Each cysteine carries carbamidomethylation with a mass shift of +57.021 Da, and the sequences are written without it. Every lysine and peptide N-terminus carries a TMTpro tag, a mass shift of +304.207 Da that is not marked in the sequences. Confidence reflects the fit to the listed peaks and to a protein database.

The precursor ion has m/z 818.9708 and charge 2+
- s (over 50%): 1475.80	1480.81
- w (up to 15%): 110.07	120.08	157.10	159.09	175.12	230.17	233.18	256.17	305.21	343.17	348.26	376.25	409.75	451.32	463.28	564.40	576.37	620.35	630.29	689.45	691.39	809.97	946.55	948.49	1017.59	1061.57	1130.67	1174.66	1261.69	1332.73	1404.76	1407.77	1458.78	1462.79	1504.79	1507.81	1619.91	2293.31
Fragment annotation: y1 175.12 | y5 620.35 | y6 691.39 | y8 948.49 | y9 1061.57 | y10 1174.66 | y11 1261.69 | b1 376.25 | b2 463.28 | b3 576.37 | b4 689.45 | b6 946.55 | b7 1017.59 | b8 1130.67 | y3-NH3 343.17 | a1 348.26 | precursor-H2O^2 809.97 | Imm-F 120.08 | intact tag 305.21
Putative peptide: ASLLEQALFNAR - almost certain
Mods: only the fixed ones; Calculated monoisotopic mass: 1635.9269 Da; Backbone bonds with an ion: 8 of 11; Protein: Microtubule-actin cross-linking factor 1 (Macf1, D3ZHV2); Location: 3487-3498

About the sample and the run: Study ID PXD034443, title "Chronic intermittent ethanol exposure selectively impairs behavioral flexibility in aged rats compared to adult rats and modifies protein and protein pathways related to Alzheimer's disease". Sample origin: Rattus norvegicus. Experimental condition: material: hippocampus; time: young adult (8 weeks old at start); tmt mix: ethanol gavage and water gavage rats; fraction: 14. Digestion of the proteins employed trypsin. Acquired on Q Exactive HF.